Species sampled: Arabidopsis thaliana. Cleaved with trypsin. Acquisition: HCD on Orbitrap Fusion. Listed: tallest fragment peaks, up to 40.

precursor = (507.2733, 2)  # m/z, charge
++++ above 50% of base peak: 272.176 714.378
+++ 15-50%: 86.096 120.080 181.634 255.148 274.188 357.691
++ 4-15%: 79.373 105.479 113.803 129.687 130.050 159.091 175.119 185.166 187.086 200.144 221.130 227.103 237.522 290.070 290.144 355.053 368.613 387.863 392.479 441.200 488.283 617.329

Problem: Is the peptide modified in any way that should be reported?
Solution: No, there is none to report.

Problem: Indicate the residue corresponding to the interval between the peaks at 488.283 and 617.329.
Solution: A gap of 129.046 fits glutamate (E), residue mass 129.043.

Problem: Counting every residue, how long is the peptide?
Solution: Number of residues: 8.

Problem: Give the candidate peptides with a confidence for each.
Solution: WIPEVDVR
Confidence: confident

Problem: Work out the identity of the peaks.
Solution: y_1 175.119, y_2 274.188, y_4 488.283, y_5 617.329, y_6 714.378, y_6 2+ 357.691, a_2 272.176, int PE 227.103, int PEVD 441.200, imm. L/I 86.096, imm. W 159.091

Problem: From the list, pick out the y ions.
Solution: y1, y2, y4, y5 and y6.

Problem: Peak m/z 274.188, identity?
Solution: The ion y_2 accounts for m/z 274.188: the last 2 residues (VR), charge 1+.

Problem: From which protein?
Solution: SEC12-like protein 2 (STL2P, Q39221), residues 26 to 33 (not unique: other genes encoding it, 3).